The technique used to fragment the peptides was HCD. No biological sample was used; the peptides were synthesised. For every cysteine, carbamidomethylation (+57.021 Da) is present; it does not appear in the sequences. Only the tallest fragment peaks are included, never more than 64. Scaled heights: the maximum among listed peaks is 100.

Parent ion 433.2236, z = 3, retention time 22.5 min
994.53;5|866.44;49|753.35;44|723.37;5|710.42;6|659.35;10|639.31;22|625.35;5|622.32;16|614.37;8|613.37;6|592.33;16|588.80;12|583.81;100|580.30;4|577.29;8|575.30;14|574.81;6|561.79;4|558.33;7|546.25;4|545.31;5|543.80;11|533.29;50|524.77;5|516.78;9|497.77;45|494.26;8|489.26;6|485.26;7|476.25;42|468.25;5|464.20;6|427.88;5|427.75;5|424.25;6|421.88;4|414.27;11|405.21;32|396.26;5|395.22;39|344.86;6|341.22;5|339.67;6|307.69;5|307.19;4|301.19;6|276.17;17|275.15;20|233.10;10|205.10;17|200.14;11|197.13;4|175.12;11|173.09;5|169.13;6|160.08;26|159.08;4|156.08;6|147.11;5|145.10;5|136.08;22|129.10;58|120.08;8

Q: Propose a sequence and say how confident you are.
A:
1) MTAKLNYAETR (prob. 0.99)

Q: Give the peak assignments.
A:
ion	m/z
y1	175.12
y2	276.17
y3	405.21
y4	476.25
y5	639.31
y6	753.35
y7	866.44
y8	994.53
y8(2+)	497.77
y9(2+)	533.29
y10(2+)	583.81
b2	233.10
b5	545.31
b6	659.35
y8-NH3(2+)	489.26
y9-NH3(2+)	524.77
y10-H2O(2+)	574.81
y10-NH3(2+)	575.30
a2	205.10
int TA-CO	145.10
int TA	173.09
int AK	200.14
int TAK	301.19
int TAKL	414.27
imm. Y	136.08

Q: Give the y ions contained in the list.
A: y1, y2, y3, y4, y5, y6, y7, y8, y9 and y10.